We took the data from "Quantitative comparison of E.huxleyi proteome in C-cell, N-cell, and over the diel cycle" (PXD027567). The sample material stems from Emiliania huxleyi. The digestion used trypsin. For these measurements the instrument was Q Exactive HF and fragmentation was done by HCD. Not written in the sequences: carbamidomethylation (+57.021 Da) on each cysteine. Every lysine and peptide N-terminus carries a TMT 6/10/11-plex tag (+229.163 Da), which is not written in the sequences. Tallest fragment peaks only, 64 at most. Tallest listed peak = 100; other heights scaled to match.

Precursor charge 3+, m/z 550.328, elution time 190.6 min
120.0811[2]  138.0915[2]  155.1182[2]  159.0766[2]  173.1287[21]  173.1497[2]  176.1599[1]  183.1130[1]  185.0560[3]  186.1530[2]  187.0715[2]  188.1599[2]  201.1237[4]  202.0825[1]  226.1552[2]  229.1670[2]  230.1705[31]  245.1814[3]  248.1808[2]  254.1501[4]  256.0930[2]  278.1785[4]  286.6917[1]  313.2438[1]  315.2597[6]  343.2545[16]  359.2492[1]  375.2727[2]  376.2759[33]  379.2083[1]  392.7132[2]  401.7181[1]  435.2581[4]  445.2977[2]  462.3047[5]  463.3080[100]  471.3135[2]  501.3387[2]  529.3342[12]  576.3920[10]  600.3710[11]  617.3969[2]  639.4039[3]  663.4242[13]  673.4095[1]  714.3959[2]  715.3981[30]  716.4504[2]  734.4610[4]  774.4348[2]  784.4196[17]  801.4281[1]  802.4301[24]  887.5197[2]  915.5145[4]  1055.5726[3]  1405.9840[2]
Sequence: LWADSIASISK (99%)
Elemental formula: C70[13C]8H127N15[15N]2O21
Calculated mass: 1647.9602 Da
Explained intensity: 84%
Cleavages seen: 10 of 10
Peaks accounted for:
159.0766: int(AS)
173.1287: int(SI-CO)
183.1130: int(SI-H2O)
187.0715: int(AD)
201.1237: int(SI)
230.1705: intact tag
315.2597: a(1)
343.2545: b(1)
359.2492: y(1)-NH3
376.2759: y(1)
445.2977: y(2)-H2O
463.3080: y(2)
501.3387: a(2)
529.3342: b(2)
576.3920: y(3)
600.3710: b(3)
663.4242: y(4)
715.3981: b(4)
716.4504: y(5)-H2O
734.4610: y(5)
774.4348: a(5)
784.4196: b(5)-H2O
802.4301: b(5)
887.5197: a(6)
915.5145: b(6)
1055.5726: b(8)-H2O